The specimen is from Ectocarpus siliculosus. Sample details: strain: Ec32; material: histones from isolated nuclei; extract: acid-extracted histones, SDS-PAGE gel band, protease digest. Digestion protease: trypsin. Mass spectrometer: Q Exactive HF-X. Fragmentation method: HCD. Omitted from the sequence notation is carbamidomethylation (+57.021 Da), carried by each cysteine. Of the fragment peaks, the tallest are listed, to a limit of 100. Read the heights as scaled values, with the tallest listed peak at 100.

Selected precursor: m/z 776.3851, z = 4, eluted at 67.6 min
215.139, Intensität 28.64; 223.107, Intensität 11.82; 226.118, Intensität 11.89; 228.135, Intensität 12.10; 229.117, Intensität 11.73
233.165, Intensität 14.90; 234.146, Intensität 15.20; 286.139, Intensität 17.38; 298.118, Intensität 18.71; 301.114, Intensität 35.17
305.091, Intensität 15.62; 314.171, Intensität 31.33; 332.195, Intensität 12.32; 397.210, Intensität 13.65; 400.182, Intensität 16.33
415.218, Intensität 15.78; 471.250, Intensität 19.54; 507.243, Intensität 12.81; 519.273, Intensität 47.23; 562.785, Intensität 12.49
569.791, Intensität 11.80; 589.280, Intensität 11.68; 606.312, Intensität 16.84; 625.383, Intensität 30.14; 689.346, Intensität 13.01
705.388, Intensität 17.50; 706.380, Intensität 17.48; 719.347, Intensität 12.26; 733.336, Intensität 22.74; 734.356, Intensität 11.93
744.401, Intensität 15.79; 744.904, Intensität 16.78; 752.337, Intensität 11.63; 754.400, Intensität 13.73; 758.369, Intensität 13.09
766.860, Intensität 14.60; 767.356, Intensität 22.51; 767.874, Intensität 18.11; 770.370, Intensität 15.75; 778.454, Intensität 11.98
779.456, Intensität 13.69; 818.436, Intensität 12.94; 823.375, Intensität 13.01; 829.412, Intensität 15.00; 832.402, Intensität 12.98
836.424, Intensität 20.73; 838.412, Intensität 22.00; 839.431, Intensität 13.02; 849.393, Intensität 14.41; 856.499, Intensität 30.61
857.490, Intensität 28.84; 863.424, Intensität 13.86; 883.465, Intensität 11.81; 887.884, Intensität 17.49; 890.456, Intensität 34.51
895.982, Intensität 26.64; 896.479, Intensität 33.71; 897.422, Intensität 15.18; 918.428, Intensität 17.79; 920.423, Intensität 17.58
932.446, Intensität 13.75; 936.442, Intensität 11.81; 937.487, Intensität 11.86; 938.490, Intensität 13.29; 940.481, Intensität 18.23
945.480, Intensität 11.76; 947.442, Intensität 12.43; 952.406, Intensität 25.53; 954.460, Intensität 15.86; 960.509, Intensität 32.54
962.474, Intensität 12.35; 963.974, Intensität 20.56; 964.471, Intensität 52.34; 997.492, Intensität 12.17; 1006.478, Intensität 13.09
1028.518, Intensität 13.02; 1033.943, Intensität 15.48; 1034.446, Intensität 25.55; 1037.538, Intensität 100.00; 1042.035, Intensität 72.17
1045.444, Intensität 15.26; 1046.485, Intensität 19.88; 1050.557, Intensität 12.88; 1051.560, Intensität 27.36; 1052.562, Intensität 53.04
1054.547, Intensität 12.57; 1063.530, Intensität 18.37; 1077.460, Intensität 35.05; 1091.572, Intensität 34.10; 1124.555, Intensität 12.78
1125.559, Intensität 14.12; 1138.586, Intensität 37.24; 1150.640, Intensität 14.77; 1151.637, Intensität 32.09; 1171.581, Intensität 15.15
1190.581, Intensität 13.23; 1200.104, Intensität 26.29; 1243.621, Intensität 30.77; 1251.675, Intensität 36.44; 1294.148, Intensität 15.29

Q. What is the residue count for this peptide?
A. Length: 29 residues.

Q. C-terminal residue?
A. Lysine (K).

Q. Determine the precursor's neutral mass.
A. By the relation M = (m/z − 1.00728) × 4, M is 3101.511 Da.

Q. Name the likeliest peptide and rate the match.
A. AEITTTSGCVYEGVFHVLTPGEEPRPGAK
Estimated probability: 0.99

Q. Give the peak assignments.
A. {"y10+": 1037.538, "y19++": 1042.035, "y10++": 519.273, "y11+": 1138.586, "y12+": 1251.675, "y20++": 1091.572, "y17++ M+1": 896.479, "y18++": 960.509, "b3+": 314.171, "y23++": 1243.621, "y6+": 625.383, "y17++": 895.982, "y22++": 1200.104, "y9+": 940.481, "int EGV": 286.139, "y14++ M+1": 744.904, "y14++": 744.401, "b4+": 415.218, "int SGC": 305.091, "y24++": 1294.148, "y21++": 1171.581, "y23+++": 829.412, "b4-H2O+": 397.210, "b27+++": 962.474, "int PGA": 226.118, "y8+": 883.465, "y11++": 569.791}

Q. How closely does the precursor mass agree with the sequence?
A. Calculation gives m/z 776.3855, hence an error of -0.5 ppm.